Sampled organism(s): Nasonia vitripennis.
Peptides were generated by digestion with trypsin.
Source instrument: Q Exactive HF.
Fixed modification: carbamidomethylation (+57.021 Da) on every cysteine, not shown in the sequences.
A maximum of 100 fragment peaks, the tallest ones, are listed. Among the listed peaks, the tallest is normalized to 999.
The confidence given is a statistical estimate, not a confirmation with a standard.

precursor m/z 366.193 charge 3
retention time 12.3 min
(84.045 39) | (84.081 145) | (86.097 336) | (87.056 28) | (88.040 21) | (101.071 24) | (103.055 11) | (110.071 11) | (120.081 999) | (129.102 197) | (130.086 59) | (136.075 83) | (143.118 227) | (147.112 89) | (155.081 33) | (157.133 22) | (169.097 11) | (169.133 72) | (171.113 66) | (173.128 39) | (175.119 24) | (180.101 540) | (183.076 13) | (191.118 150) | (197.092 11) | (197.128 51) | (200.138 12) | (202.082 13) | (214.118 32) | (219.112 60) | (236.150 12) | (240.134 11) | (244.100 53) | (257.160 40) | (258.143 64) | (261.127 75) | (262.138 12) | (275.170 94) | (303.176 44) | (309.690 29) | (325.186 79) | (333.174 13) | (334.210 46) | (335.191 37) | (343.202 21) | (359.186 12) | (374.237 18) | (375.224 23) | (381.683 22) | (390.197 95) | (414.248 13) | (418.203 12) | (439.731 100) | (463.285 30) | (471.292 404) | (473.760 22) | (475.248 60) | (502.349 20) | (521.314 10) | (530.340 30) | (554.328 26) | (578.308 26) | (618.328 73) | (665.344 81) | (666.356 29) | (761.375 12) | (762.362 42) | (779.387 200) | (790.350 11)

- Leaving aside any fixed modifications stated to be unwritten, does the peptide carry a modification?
  No modification to report.

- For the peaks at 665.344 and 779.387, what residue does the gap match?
  The step is 114.043; asparagine (N) has residue mass 114.043 and matches it.

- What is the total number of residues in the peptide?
  Number of residues: 10.

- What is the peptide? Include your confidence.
  FAVNSDKSTK (prob. 0.99)

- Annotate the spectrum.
  147.112  y1
335.191  y3
463.285  y4
578.308  y5
665.344  y6
333.174  y6^2
779.387  y7
390.197  y7^2
439.731  y8^2
475.248  y9^2
219.112  b2
129.102  y1-H2O
130.086  y1-NH3
761.375  y7-H2O
762.362  y7-NH3
381.683  y7-NH3^2
191.118  a2
84.081  K-NH3 immonium
87.056  N immonium
88.040  D immonium
120.081  F immonium

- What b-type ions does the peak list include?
  b2.

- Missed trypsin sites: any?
  Missed cleavage count: 1; located after K7.

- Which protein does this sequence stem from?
  Uncharacterized protein (A0A7M7TCF4), residues 523 to 532.

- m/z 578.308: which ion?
  Ion: y5. m/z: 578.308. Corresponds to the last 5 residues (DKSTK), charge 1+.